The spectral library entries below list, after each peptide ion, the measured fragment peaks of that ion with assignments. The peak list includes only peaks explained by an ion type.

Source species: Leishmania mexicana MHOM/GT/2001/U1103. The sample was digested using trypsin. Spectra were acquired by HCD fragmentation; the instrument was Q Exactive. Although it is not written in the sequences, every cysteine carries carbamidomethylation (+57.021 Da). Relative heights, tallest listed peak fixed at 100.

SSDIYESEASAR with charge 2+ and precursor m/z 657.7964
(203.066 2) [internal SD] (217.082 3) [internal ES] (229.130 2) [y2-NH3] (246.157 4) [y2] (249.159 4) [internal IY-CO] (265.118 5) [internal YE-CO] (270.108 1) [internal SEA-H2O] (272.088 52) [b3-H2O]
(277.154 2) [internal IY] (288.120 4) [internal SEA] (290.098 59) [b3] (293.113 7) [internal YE] (316.161 5) [y3-NH3] (333.188 5) [y3] (362.134 2) [internal YES-H2O] (375.188 10) [a4]
(380.146 3) [internal YES] (387.198 3) [y4-NH3] (403.181 5) [b4] (404.225 19) [y4] (515.261 2) [y5-H2O] (521.227 1) [internal DIYE] (533.268 7) [y5] (602.289 3) [y6-H2O]
(603.275 3) [y6-NH3] (620.299 48) [y6] (731.332 10) [y7-H2O] (749.341 53) [y7] (894.388 4) [y8-H2O] (912.405 100) [y8] (1025.487 13) [y9] (1140.514 8) [y10]
Conf.: 0.99

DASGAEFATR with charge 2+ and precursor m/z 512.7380
(187.071 53) [b2] (198.087 14) [internal ASG-H2O] (201.087 14) [internal AE] (216.098 18) [internal ASG] (219.113 3) [internal FA] (249.123 2) [internal EF-CO] (256.093 9) [b3-H2O] (258.108 9) [internal GAE]
(259.139 16) [y2-NH3] (274.103 7) [b3] (276.166 16) [y2] (277.117 2) [internal EF] (313.114 11) [b4-H2O] (320.160 2) [internal FAT] (330.143 2) [internal AEF-H2O] (330.178 10) [y3-NH3]
(331.124 2) [b4] (345.141 7) [internal SGAE] (347.204 36) [y3] (348.154 6) [internal AEF] (477.247 8) [y4-NH3] (494.272 95) [y4] (605.303 18) [y5-H2O] (623.314 75) [y5]
(676.337 2) [y6-H2O] (694.351 43) [y6] (733.362 5) [y7-H2O] (751.373 94) [y7] (820.396 8) [y8-H2O] (821.379 5) [y8-NH3] (838.404 100) [y8]
Conf.: 0.99